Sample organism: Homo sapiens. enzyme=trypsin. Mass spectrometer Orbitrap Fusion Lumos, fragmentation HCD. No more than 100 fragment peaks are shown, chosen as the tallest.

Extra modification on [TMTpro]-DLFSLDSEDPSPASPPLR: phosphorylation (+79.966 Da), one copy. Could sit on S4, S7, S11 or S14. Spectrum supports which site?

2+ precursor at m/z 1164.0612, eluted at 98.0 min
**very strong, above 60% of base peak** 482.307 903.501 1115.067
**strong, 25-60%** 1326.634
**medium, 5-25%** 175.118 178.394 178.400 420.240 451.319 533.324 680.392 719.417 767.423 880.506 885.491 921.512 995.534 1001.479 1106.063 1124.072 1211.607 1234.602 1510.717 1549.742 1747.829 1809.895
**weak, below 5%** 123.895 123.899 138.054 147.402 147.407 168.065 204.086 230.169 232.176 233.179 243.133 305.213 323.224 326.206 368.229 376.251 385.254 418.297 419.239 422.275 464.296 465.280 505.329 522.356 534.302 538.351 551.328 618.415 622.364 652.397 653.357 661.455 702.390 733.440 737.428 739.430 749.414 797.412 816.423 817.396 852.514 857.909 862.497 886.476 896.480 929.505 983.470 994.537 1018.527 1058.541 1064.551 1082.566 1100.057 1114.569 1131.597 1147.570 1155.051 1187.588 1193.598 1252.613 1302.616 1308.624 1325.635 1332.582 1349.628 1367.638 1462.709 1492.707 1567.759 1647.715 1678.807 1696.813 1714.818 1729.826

It is on S14, making the peptide [TMTpro]-DLFSLDSEDPSPAS[Phospho]PPLR. Fits S14, not S11: y7 at 817.396, b11 at 1510.717 and b13 at 1678.807. The ions y9 at 1001.479, b9 at 1326.634 and b11 at 1510.717 fit S14 and not S7. S14, not S4, is consistent with b6 at 995.534, y9 at 1001.479 and b9 at 1326.634.

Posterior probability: 99%
Peak assignments:
* 175.118 = y1
* 305.213 = intact tag
* 368.229 = y3-17
* 385.254 = y3
* 420.240 = b1
* 464.296 = y4-18
* 465.280 = y4-17
* 482.307 = y4
* 505.329 = a2
* 533.324 = b2
* 551.328 = y5-98
* 622.364 = y6-98
* 652.397 = a3
* 680.392 = b3
* 719.417 = y7-98
* 739.430 = a4
* 749.414 = b4-18
* 767.423 = b4
* 817.396 = y7
* 852.514 = a5
* 862.497 = b5-18
* 880.506 = b5
* 903.501 = y9-98
* 983.470 = y9-18
* 995.534 = b6
* 1001.479 = y9
* 1018.527 = y10-98
* 1064.551 = b7-18
* 1082.566 = b7
* 1115.067 = precursor-98^2
* 1147.570 = y11-98
* 1155.051 = precursor-18^2
* 1193.598 = b8-18
* 1211.607 = b8
* 1234.602 = y12-98
* 1308.624 = b9-18
* 1326.634 = b9
* 1332.582 = y12
* 1349.628 = y13-98
* 1462.709 = y14-98
* 1492.707 = b11-18
* 1510.717 = b11
* 1549.742 = y15-98
* 1647.715 = y15
* 1678.807 = b13
* 1696.813 = y16-98
* 1747.829 = b14-98
* 1809.895 = y17-98